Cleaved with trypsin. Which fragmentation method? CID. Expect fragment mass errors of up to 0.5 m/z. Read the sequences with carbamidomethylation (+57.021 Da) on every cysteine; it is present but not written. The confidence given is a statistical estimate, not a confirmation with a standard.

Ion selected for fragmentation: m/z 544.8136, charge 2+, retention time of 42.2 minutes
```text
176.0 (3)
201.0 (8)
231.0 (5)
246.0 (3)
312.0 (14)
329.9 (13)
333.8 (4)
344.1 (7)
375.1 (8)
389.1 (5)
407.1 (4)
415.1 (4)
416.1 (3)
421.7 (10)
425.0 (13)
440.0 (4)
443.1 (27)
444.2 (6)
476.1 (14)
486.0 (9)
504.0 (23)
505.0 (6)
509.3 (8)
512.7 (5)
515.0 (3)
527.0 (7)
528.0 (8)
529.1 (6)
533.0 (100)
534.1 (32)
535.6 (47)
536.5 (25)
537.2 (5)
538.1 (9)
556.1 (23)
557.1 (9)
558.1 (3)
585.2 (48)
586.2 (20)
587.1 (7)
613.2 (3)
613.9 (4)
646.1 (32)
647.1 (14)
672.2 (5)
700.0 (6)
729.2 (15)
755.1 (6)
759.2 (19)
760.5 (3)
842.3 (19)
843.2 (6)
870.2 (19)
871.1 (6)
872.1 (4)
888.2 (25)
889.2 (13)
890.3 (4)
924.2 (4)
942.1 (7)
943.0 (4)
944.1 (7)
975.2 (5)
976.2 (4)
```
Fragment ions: {"y2": 246.0, "y3": 375.1, "y4": 476.1, "y5": 533.0, "y6": 646.1, "y7": 759.2, "y8": 888.2, "b2": 201.0, "b3": 329.9, "b4": 443.1, "b5": 556.1, "b6": 613.2, "b8": 843.2, "y5-H2O": 515.0, "y8-H2O": 870.2, "b3-H2O": 312.0, "b4-H2O": 425.0, "b5-H2O": 538.1, "b9-H2O": 924.2, "a4": 415.1, "a6": 585.2, "prec-H2O 2+": 535.6, "b4 13C": 444.2, "y5 13C": 534.1, "b5 13C": 557.1, "y6 13C": 647.1, "y8-H2O 13C": 871.1, "y8 13C": 889.2}
ID: LSELLGTEVK 99%
Modifications: none; Chemical formula: C48H85N11O17; Theoretical neutral mass: 1087.6125 Da; Mass error: +0.1 ppm; Share of listed intensity explained: 66%; Cleavages seen: 7 of 9